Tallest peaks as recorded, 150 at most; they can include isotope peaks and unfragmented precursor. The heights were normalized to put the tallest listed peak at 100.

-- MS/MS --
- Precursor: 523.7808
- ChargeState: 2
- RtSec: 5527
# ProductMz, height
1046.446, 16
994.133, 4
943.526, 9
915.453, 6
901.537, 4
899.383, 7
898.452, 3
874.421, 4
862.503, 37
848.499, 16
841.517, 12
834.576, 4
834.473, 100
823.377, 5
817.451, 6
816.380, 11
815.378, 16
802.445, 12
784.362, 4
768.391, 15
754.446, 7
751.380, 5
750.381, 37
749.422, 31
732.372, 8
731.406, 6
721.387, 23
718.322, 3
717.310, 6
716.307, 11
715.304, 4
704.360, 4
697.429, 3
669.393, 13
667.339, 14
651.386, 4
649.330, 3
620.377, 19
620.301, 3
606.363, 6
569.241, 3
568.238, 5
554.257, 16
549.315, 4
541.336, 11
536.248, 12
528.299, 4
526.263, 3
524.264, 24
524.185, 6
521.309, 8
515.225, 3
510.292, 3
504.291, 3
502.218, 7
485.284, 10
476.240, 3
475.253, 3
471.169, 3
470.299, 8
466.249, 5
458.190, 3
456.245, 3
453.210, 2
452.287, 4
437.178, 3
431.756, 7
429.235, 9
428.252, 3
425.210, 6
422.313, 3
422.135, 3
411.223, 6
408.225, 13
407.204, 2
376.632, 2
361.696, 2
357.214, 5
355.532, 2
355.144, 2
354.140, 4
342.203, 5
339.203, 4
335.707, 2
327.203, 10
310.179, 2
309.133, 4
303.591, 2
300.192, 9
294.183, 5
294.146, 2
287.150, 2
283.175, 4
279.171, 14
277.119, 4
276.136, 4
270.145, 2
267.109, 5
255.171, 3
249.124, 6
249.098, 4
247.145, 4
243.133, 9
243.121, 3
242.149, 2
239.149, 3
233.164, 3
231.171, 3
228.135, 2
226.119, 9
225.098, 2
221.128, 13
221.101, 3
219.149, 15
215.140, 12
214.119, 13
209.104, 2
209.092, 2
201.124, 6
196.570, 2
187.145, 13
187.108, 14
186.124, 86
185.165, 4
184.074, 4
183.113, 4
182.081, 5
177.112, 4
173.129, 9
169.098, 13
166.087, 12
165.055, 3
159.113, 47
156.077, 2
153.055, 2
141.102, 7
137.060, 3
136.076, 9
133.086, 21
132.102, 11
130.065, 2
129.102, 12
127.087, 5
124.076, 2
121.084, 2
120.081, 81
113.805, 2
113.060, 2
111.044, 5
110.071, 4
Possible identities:
#1 EHSTVITFL (prob. 99%)
Molecular formula: C48H75N11O15
Precursor error: +2.5 ppm
Intensity explained: 18%
From protein: Intermembrane lipid transfer protein VPS13A (VPS13A, Q96RL7)
Organism: Homo sapiens
Observed mass: 1045.547 Da
Order not fixed by the main ion series: E1-H2, T4-V5
Interpreted peaks:
120.081,immonium F
750.381,b7-H2O
554.257,b5
768.391,b7
279.171,y2
667.339,b6
536.248,b5-H2O
132.102,y1
915.453,b8
267.109,b2
751.380,b7-H2O iso1
110.071,immonium H
249.098,b2-H2O
354.140,b3
649.330,b6-H2O
437.178,b4-H2O
526.263,a5
121.084,immonium F iso1
Probably co-isolated: NVIDKLAQF (2+, m/z 524.30): y1 166.087, b2 214.119, y2 294.146, b3 327.203, y5 606.363, y6 721.387, b7 754.446, y7 834.473

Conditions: The analysed material came from Homo sapiens. The samples were not digested with a protease. These spectra were measured on Orbitrap Ascend.